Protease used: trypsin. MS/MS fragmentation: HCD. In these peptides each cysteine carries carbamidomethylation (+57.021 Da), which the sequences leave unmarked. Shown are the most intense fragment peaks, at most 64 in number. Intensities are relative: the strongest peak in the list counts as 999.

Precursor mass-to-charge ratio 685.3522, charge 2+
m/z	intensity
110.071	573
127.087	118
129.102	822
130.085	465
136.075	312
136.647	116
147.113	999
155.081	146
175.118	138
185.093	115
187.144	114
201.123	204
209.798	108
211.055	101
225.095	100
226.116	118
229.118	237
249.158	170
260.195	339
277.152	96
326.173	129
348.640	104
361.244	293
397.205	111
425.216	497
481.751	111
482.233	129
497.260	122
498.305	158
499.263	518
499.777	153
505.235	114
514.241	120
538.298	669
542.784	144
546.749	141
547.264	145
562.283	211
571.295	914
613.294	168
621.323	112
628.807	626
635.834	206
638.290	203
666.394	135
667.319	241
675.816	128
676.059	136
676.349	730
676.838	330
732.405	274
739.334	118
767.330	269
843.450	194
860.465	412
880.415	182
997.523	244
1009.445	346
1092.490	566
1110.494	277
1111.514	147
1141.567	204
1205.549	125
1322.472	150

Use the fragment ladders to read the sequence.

Neutral precursor mass: 1368.690 Da, from m/z 685.3522 at charge 2+.

y series, reading in from the C-terminus, initial value water plus a proton (19.018):
y1 147.113: +128.095 = K
y2 260.195: +113.082 = L/I
y3 361.244: +101.049 = T
y? 732.405: +371.161 = a gap, left open
y? 860.465: +128.060 = Q
y? 997.523: +137.058 = H
y? 1141.567: +144.044 = possibly G + S
Difference between MH+ and the last y ion: 228.13 = possibly D + L/I, or E + V

b series read N-terminus first; origin at a proton (1.007):
b2 229.118: +228.111 = possibly D + L/I, or E + V, or M + P
b? 638.290: +409.172 = a gap, left open
b? 767.330: +129.040 = E
b? 880.415: +113.085 = L/I
b? 1009.445: +129.030 = E
b? 1110.494: +101.049 = T
Remainder from the last b ion to MH+ minus water: 241.19 = possibly K + L/I

Partial sequence: [228.111 Da][144.044 Da]HQELETLK. Read L as L or I.

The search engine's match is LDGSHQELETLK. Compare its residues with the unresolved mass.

Gap 228.111 -> LD (228.111)
Gap 144.044 -> GS (144.053)
Calculated mass 1368.689 Da; observed 1368.690 Da.

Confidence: 0.99
Labelled peaks:
147.113 y1
571.295 y10^2
129.102 y1-H2O
676.349 parent-H2O^2
628.807 y11^2
110.071 immonium H
1092.490 b10-H2O
499.263 y8^2
130.085 y1-NH3
860.465 y7
1009.445 b9
260.195 y2
676.838 parent-NH3^2
361.244 y3
1110.494 b10
732.405 y6
767.330 b7
997.523 y8
229.118 b2
562.283 y10-H2O^2
201.123 a2
1141.567 y10
638.290 b6
843.450 y7-NH3
880.415 b8
542.784 y9^2
546.749 b10-H2O^2
739.334 a7
505.235 b9^2